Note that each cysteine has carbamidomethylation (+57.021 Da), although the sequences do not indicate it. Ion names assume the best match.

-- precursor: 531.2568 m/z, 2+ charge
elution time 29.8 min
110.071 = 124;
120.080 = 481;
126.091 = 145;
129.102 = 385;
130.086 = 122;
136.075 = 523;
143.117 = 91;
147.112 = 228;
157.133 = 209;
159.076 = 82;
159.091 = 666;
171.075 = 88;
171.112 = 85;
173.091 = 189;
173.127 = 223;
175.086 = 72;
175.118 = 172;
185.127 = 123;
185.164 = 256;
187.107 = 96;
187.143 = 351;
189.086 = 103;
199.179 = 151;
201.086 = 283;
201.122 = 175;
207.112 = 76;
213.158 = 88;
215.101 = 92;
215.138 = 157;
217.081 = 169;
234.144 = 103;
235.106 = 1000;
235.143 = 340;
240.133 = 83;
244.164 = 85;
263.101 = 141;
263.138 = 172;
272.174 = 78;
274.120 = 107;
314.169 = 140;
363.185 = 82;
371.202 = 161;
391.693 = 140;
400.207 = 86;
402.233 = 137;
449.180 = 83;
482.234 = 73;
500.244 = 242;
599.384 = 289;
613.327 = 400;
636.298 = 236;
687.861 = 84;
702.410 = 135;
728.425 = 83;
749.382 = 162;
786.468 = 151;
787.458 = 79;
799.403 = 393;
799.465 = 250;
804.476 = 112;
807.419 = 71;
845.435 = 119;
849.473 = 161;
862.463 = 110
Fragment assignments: 147.11 y1 +K, 234.14 y2 +S, 371.20 y3 +H, 500.24 y4 +E, 613.33 y5 +I, 799.40 y6 +W, 400.21 y6^2, 263.10 b2 +DF, 449.18 b3 +W, 129.10 y1-H2O, 130.09 y1-NH3, 482.23 y4-H2O, 391.69 y6-NH3^2, 235.11 a2, 110.07 imm. H, 120.08 imm. F, 159.09 imm. W
Rank 1: DFWIEHSK
Confidence in the match: 99%
Could also be: none
Modifications: none
Calculated monoisotopic mass: 1060.4978 Da
Precursor mass error: +1.2 ppm
Measured neutral mass: 1060.499 Da
Residues the ladder does not order: D1-F2

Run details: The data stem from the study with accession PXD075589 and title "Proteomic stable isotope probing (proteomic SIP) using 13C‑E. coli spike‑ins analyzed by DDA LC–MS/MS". Recorded for this sample: organism: mouse gut microbiome with Escherichia coli spike-in; material: feces peptides spiked with E. coli peptides; treatment: 13C-labeled E. coli peptide spike-in; dose: 50 atom% 13C. Protease used: trypsin. Peptides were fragmented with HCD and the spectra were recorded on Orbitrap Fusion.